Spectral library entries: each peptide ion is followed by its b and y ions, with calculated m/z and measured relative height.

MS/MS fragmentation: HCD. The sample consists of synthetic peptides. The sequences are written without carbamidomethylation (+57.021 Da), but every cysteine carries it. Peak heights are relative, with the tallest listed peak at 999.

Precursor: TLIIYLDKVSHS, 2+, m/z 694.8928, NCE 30
215.14	999	b2
243.11	110	y2
328.22	709	b3
330.14	120	y3
429.21	70	y4
441.31	140	b4
474.74	130	y8^2+
531.28	210	y9^2+
557.30	110	y5
587.83	310	y10^2+
604.37	50	b5
642.37	40	b11^2+
644.37	40	y11^2+
672.33	200	y6
717.45	10	b6
785.42	270	y7
832.48	10	b7
948.48	589	y8
1059.64	30	b9
1061.56	420	y9
1146.68	40	b10
1174.65	160	y10

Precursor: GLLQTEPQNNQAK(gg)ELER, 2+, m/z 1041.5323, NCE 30
171.11	50	b2
175.12	50	y1
284.20	110	b3
304.16	50	y2
412.26	50	b4
417.25	60	y3
513.30	60	b5
546.29	130	y4
642.35	60	b6
720.86	470	y11^2+
785.38	20	y12^2+
788.43	90	y5
835.91	20	y13^2+
859.46	80	y6
899.94	20	y14^2+
956.48	50	y15^2+
987.52	70	y7
1101.56	90	y8
1215.61	100	y9
1343.67	40	y10
1440.72	999	y11
1569.76	120	y12
1670.81	130	y13

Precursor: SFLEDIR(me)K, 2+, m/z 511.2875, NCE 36
147.11	40	y1
235.11	639	b2
317.23	40	y2
337.70	40	y5^2+
348.19	70	b3
394.24	190	y6^2+
430.31	999	y3
467.77	50	y7^2+
545.34	420	y4
674.38	789	y5
787.47	879	y6
934.54	10	y7

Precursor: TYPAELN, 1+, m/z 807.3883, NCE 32
133.06	140	y1
246.14	105	y2
265.12	193	b2
362.17	70	b3
375.19	70	y3
433.21	53	b4
446.22	53	y4
543.28	999	y5
562.25	53	b5
675.33	35	b6
706.34	35	y6

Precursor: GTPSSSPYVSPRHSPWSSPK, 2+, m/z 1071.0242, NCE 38
147.11	310	y1
159.08	60	b2
244.17	999	y2
331.20	500	y3
343.16	50	b4
418.23	270	y4
633.32	50	y11^2+
701.36	490	y6
788.39	170	y7
812.92	330	y14^2+
856.43	80	y15^2+
925.45	60	y8
991.99	280	y18^2+
1178.61	360	y10
1265.64	440	y11
1353.65	60	b13
1364.71	90	y12
1440.69	80	b14
1624.82	250	y14

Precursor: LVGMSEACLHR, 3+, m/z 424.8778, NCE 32
175.12	340	y1
213.16	190	b2
270.18	60	b3
293.15	40	y4^2+
312.18	280	y2
328.67	120	y5^2+
393.19	30	y6^2+
425.26	250	y3
436.71	310	y7^2+
502.23	90	y8^2+
530.74	200	y9^2+
580.27	30	y10^2+
585.29	470	y4
656.33	739	y5
785.37	380	y6
872.40	999	y7
1003.44	30	y8
1060.47	80	y9

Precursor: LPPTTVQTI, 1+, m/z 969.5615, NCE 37
132.10	150	y1
211.14	999	b2
233.15	60	y2
308.20	140	b3
409.24	50	b4
510.29	120	b5
609.36	210	b6
737.42	120	b7
759.42	70	y7
838.47	290	b8
856.48	989	y8

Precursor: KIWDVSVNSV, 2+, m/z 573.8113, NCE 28
118.09	350	y1
205.12	999	y2
242.19	70	b2
319.16	330	y3
365.20	70	b6^2+
428.27	190	b3
505.26	120	y5
515.27	300	b9^2+
543.29	130	b4
642.36	669	b5
729.39	440	b6
828.46	729	b7
942.50	619	b8
1029.54	220	b9

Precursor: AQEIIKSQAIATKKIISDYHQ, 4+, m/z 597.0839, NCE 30
147.08	180	y1
200.10	649	b2
284.14	120	y2
329.15	200	b3
435.24	10	y11^3+
442.23	50	b4
447.20	250	y3
472.93	10	y12^3+
485.27	20	b9^2+
496.61	10	y13^3+
502.26	70	y8^2+
555.31	20	b5
562.23	20	y4
566.31	40	y9^2+
568.31	30	y15^3+
611.01	150	y16^3+
616.84	50	y10^2+
648.70	220	y17^3+
649.26	160	y5
652.35	170	y11^2+
683.41	10	b6
686.40	250	y18^3+
708.90	90	y12^2+
729.41	999	y19^3+
744.41	90	y13^2+
747.09	10	b20^3+
762.34	150	y6
770.44	40	b7
772.10	30	y20^3+
808.44	20	y14^2+
851.96	200	y15^2+
875.43	130	y7
916.01	130	y16^2+
969.54	30	b9
972.55	60	y17^2+
1003.52	60	y8
1131.62	10	y9

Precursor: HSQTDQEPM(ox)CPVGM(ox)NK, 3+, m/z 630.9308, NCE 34
147.11	90	y1
225.10	350	b2
261.16	160	y2
331.17	100	y6^2+
349.15	60	b6^2+
353.16	90	b3
408.19	70	y3
411.19	80	y7^2+
454.20	150	b4
462.20	100	b8^2+
465.21	500	y4
533.23	639	y9^2+
535.71	60	b9^2+
564.28	160	y5
569.23	480	b5
661.33	849	y6
697.29	390	b6
821.36	360	y7
826.33	999	b7
968.40	80	y8
1065.45	170	y9
1070.42	70	b9

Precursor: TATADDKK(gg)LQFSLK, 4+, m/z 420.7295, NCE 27
147.11	280	y1
173.09	999	b2
247.65	30	y4^2+
260.20	140	y2
274.14	50	b3
311.68	20	y5^2+
347.23	300	y3
368.22	10	y6^2+
407.57	30	y9^3+
445.91	10	y10^3+
460.20	40	b5
469.59	80	y11^3+
473.24	20	b8^2+
494.30	549	y4
503.28	210	y12^3+
526.95	10	y13^3+
529.78	20	b9^2+
553.34	140	y8^2+
610.85	280	y9^2+
622.36	230	y5
668.37	909	y10^2+
703.89	729	y11^2+
735.44	150	y6
754.41	140	y12^2+
977.58	70	y7

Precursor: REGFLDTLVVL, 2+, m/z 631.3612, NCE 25
132.10	30	y1
231.17	420	y2
330.24	20	y3
410.20	60	b7^2+
466.75	310	b8^2+
516.28	480	b9^2+
565.81	110	b10^2+
603.32	20	b5
718.35	30	b6
819.40	150	b7
932.48	529	b8
1031.55	999	b9
1130.62	80	b10

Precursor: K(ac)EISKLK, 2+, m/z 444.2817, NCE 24
147.11	390	y1
260.20	150	y2
300.16	639	b2
388.29	30	y3
413.24	230	b3
475.32	390	y4
500.27	100	b4
588.41	999	y5
628.37	130	b5
717.45	360	y6
741.45	350	b6

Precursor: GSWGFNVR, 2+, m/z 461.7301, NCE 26
145.06	60	b2
175.12	30	y1
274.19	20	y2
331.14	20	b3
388.16	20	b4
388.23	100	y3
389.70	280	y6^2+
433.22	20	y7^2+
535.30	220	y4
592.32	999	y5
778.40	210	y6